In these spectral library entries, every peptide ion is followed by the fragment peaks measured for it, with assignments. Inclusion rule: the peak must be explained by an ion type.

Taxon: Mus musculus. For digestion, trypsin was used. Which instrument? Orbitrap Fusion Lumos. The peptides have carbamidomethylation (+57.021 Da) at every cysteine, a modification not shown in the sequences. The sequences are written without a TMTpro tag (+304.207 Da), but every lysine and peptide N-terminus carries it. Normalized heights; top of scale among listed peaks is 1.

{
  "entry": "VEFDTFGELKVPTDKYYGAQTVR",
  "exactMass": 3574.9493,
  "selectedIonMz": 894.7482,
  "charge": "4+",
  "m_z": [101.0715,120.0812,175.1199,305.2153,376.2935,404.2867,533.3240,631.3614,680.4037,695.3991,794.4222,795.4256,851.9590,852.4661,878.4506,888.0063,896.4724,957.4809,1229.6130,1230.6143,1389.7795,1390.7878,1702.9353],
  "RelativeIntensity": [0.211,0.726,1.000,0.934,0.194,0.598,0.508,0.295,0.214,0.509,0.272,0.982,0.516,0.779,0.233,0.366,0.356,0.192,0.297,0.323,0.237,0.274,0.448],
  "annotation": ["imm. Q","imm. F","y1","intact tag","a1","b1","b2","y6","b3","y9^2+","y7","b4","y12^2+","y12^2+ isotope","b5-H2O","b10^2+","b5","y8","b8","b8 isotope","y9","y9 isotope","y12"]
}
Conf.: 99%

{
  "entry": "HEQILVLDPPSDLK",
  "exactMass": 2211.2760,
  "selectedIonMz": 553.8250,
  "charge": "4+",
  "m_z": [101.0717,102.0555,110.0717,185.0945,282.1086,286.1636,300.1222,305.2168,350.1925,397.1757,406.7351,432.2654,442.2756,451.3223,463.2771,471.7893,480.7899,512.8131,564.4075,571.3199,626.8743,627.3771,679.4376,699.3733,766.4692,812.4683,845.5195,863.5246,925.5436],
  "RelativeIntensity": [0.106,0.063,0.967,0.044,0.050,0.109,0.063,0.262,1.000,0.129,0.909,0.047,0.138,0.650,0.356,0.051,0.049,0.140,0.196,0.146,0.054,0.067,0.107,0.195,0.135,0.080,0.048,0.077,0.071],
  "annotation": ["imm. Q","imm. E","imm. H","internal PS","internal PSD-H2O","b2^2+","internal PSD","intact tag","b3^2+","internal DPPS","b4^2+","y5^2+","b1","y1","b5^2+","y6-H2O^2+","y6^2+","b6^2+","y2","b2","b8^2+","b8^2+ isotope","y3","b3","y4","b4","y5-H2O","y5","b5"]
}
Conf.: 90%

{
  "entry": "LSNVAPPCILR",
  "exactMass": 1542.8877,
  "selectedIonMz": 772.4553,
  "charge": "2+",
  "m_z": [112.0879,158.0934,169.0976,175.1198,258.0925,288.2057,305.2161,355.1464,371.1768,390.3043,418.3005,468.2291,505.3329,581.3120,619.3759,641.3466,658.3718,690.4480,718.4438,738.3990,755.4260,789.4819,809.4424,826.4638,925.5319,1022.5430,1039.5833,1126.6079],
  "RelativeIntensity": [0.051,0.044,0.050,0.480,0.093,0.047,0.273,0.257,0.103,0.258,0.367,0.204,0.120,0.249,0.559,0.143,0.092,0.169,0.408,1.000,0.786,0.568,0.119,0.348,0.135,0.086,0.154,0.478],
  "annotation": ["imm. R-NH3","y1-NH3","internal AP","y1","internal PC","y2","intact tag","internal PPC","internal PCI","a1","b1","internal PPCI","b2","internal PPCIL","b3","y5-NH3","y5","a4","b4","y6-NH3","y6","b5","y7-NH3","y7","y8","y9-NH3","y9","y10"]
}
Conf.: 99%